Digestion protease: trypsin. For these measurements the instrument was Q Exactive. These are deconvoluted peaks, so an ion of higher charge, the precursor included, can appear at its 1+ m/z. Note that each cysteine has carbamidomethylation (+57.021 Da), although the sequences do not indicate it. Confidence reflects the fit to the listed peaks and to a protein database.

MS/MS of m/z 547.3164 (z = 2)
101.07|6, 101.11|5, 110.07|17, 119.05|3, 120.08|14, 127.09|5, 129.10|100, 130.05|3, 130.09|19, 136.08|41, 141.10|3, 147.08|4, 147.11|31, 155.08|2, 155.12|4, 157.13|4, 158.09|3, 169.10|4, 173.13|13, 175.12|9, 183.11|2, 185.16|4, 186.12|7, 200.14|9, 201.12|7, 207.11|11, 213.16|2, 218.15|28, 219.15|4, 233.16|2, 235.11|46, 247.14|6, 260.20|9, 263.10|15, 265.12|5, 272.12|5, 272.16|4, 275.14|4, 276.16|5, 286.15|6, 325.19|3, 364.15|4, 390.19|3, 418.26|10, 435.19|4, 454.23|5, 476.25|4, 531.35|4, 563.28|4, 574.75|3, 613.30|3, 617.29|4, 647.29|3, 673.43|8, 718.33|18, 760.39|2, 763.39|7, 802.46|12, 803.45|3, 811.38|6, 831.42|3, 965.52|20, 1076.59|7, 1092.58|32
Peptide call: KYEAAISIAK
Confidence in the match: high, 99%
Next best: none
Molecular formula: C50H84N12O15 | Calculated mass: 1092.6179 Da | Cleavages seen: 8 of 9 | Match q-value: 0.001 | Precursor neutral mass: 1092.618 Da | Order not fixed by the main ion series: none
Peak assignments: y(1) (147.11), y(2) (218.15), y(4) (418.26), y(5) (531.35), y(7) (673.43), y(8) (802.46), y(9) (965.52), b(5) (563.28), b(7) (763.39), y(1)-H2O (129.10), y(1)-NH3 (130.09), y(2)-H2O (200.14), y(2)-NH3 (201.12), b(2)-NH3 (275.14), a(1) (101.11), int(EAA) (272.12), int(AIS) (272.16), int(YEA) (364.15), int(YEAA) (435.19), imm. Y (136.08)